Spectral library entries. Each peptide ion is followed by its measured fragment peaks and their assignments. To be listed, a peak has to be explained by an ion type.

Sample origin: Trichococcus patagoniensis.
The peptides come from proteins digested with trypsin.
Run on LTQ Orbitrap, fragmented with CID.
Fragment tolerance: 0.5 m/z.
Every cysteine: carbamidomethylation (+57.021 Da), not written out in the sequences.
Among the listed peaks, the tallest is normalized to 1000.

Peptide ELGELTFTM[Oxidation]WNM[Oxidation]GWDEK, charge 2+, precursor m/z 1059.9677
<peaks>
[391.19,63] = y3
[524.11,76] = b5-H2O
[634.09,286] = y5
[772.18,85] = b7-H2O
[781.13,331] = y6
[790.32,235] = b7
[845.73,131] = y13(2+)
[873.20,222] = b8-H2O
[891.44,88] = b8
[895.42,796] = y7
[901.34,65] = y14-H2O(2+)
[938.65,151] = y15(2+)
[995.44,82] = y16(2+)
[1020.38,91] = b9-H2O
[1081.41,769] = y8
[1206.25,140] = b10-H2O
[1228.29,538] = y9
[1320.30,127] = b11-H2O
[1329.37,907] = y10
[1338.54,63] = b11
[1458.46,110] = y11-H2O
[1476.11,923] = y11
[1577.35,1000] = y12
[1673.54,144] = y13-NH3
[1690.40,170] = y13
[1710.48,310] = b14-H2O
[1972.77,111] = b16 or y16-NH3
</peaks>
Estimated confidence: almost certain

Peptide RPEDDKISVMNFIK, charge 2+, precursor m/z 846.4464
<peaks>
[254.15,51] = b2
[365.17,122] = b3-H2O
[498.29,301] = b4
[613.27,610] = b5
[614.17,48] = b5 13C
[643.15,89] = b11(2+)
[652.46,144] = y5
[716.76,252] = b12(2+)
[741.50,83] = b6
[773.33,641] = b13(2+)
[837.19,1000] = precursor-H2O(2+)
[854.33,140] = b7
[855.46,44] = b7 13C
[941.21,103] = b8
[1022.38,56] = b9-H2O
[1040.47,347] = b9
[1079.35,466] = y9
[1171.44,226] = b10
[1172.63,41] = b10 13C
[1194.41,481] = y10
[1195.22,170] = y10 13C
[1285.54,134] = b11
[1292.48,44] = y11-NH3
[1432.68,64] = b12
[1438.72,139] = y12
</peaks>
Estimated confidence: almost certain

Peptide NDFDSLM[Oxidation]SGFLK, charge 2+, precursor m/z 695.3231
<peaks>
[230.05,541] = b2
[360.07,177] = b3-NH3
[376.91,125] = b3
[407.31,271] = y3
[491.98,456] = b4
[629.04,67] = y11-H2O(2+)
[638.64,34] = y11(2+)
[686.25,188] = precursor-H2O(2+)
[698.25,161] = y6
[898.56,644] = y8
[926.03,194] = b8
[1013.18,1000] = y9
[1014.20,303] = y9 13C
[1130.26,310] = b10
[1160.24,949] = y10
[1243.19,489] = b11
[1244.38,68] = b11 13C
</peaks>
Estimated confidence: almost certain

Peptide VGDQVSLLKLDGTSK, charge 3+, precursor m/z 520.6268
<peaks>
[244.14,73] = a3
[392.16,25] = y4
[431.29,22] = y8(2+)
[531.26,83] = y10(2+)
[580.81,85] = y11(2+)
[585.05,36] = b11(2+)
[620.22,39] = y6
[644.82,69] = y12(2+)
[702.50,517] = y13(2+)
[722.05,98] = y14-H2O(2+)
[730.80,1000] = y14(2+)
[748.47,23] = y7
</peaks>
Estimated confidence: almost certain

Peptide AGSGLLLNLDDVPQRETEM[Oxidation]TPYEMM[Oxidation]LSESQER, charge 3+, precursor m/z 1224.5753
<peaks>
[519.26,34] = y4
[612.29,38] = b7
[758.05,95] = y12(2+)
[839.23,54] = b9
[995.43,60] = y8
[1028.45,45] = b19(2+)
[1062.04,50] = y17(2+)
[1069.49,200] = b11
[1079.01,172] = b20(2+)
[1126.27,83] = y9
[1150.48,65] = b12-H2O
[1151.56,106] = b12-NH3
[1203.73,136] = y19(2+)
[1252.71,1000] = y20(2+)
[1255.41,36] = y10
[1274.02,103] = b23(2+)
[1302.30,332] = y21(2+)
[1408.09,99] = y23-H2O(2+)
[1417.42,232] = y23(2+)
[1469.44,165] = b26(2+)
[1473.82,164] = y24(2+)
[1512.59,43] = b27(2+)
[1515.32,168] = y12
[1516.31,133] = y12 13C
[1530.84,515] = y25(2+)
[1578.67,86] = y26-NH3(2+) or y26-H2O(2+)
[1587.48,353] = y26(2+)
[1616.53,78] = y13
[1617.67,46] = y13 13C
[1644.01,243] = y27(2+)
[1749.47,111] = b31(2+)
[1779.65,34] = b17
[1780.66,30] = b17 13C
</peaks>
Estimated confidence: highly likely
Not ruled out: AGSGLLLNLDDVPQRETEM[Oxidation]TPYEM[Oxidation]MLSESQER (less likely)